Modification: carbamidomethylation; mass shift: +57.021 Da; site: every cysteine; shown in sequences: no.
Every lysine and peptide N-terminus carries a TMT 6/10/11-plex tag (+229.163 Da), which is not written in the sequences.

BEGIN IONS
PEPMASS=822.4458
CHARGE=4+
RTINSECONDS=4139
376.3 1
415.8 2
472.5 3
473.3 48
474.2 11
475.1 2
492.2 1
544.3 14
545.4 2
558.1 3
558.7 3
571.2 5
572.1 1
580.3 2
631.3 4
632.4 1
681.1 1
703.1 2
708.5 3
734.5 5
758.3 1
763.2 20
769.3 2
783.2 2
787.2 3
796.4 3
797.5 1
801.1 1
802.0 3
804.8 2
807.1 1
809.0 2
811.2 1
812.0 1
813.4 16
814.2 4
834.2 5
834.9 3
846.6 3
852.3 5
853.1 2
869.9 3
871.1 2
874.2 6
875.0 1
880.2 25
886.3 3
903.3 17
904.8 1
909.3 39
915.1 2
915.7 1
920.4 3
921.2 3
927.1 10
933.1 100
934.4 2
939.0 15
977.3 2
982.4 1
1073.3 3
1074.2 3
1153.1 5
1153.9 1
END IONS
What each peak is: y2 = 473.3, y3 = 544.3, y4 = 631.3, b10^2 = 734.5, b13^2 = 869.9, b14^2 = 920.4, b18^2 = 1153.1, b3-NH3 = 813.4, b4-H2O = 909.3, y2 13C = 474.2, y3 13C = 545.4, y4 13C = 632.4
Shortlist: {"KQDPGMPGVVSLATNSTYYSTSAPK": "confident"}
PTMs: only the fixed ones
Chemical formula: C137[13C]12H239N32[15N]3O45S
Error: +0.5 ppm
Cleavages seen: 7 of 24
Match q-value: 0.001
Protein match: Protein Shroom2 (Shroom2, A2ALU4)
Residues: 1249-1273
Measured neutral mass: 3285.754 Da
Order not fixed by the main ion series: K1-V10, S11-A13, N15-Y18, Y19-T21, P24-K25

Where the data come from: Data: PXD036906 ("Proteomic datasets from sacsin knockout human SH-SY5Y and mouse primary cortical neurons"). Biological source: Mus musculus. For digestion, trypsin was used. Peptide fragmentation: CID. Fragment m/z values are accurate only to about 0.5.